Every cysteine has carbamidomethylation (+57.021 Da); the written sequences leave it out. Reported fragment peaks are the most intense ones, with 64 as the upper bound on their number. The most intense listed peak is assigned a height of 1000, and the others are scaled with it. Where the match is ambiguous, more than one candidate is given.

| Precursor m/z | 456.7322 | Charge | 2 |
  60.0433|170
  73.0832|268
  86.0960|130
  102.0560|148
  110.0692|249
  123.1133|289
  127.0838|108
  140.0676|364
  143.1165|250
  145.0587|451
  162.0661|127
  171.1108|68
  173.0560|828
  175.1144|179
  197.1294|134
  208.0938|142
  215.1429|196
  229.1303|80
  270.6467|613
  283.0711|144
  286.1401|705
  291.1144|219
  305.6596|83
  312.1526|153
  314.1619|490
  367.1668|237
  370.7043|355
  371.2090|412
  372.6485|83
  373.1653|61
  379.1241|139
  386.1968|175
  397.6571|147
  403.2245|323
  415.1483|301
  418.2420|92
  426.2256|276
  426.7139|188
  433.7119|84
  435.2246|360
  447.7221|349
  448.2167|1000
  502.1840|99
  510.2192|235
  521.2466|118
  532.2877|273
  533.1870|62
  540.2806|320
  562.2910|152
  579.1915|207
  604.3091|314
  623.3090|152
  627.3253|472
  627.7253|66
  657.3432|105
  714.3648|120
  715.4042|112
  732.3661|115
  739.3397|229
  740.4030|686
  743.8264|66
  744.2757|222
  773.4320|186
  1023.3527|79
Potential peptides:
* (carb)-ELSHIDR [90%]
Mods: carbamylation on the N-terminus; Chemical formula: C37H61N13O14; Backbone bonds with an ion: 5 of 6; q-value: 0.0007; Taxon: Haloferax mediterranei
What each peak is: S immonium = 60.0433, L/I immonium = 86.0960, E immonium = 102.0560, H immonium = 110.0692, a1 = 145.0587, b1 = 173.0560, y4^2 = 270.6467, b2 = 286.1401, y5^2 = 314.1619, y6^2 = 370.7043, b3 = 373.1653, y3-NH3 = 386.1968, y3 = 403.2245, prec-H2O^2 = 447.7221, prec-NH3^2 = 448.2167, b4 = 510.2192, y4 = 540.2806, b5 = 623.3090, y5 = 627.3253, y6 = 740.4030

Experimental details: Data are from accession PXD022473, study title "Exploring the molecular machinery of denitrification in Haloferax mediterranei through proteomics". The sample was taken from Haloferax mediterranei ATCC 33500. Proteolytic enzyme: trypsin. How were the ions fragmented? By CID.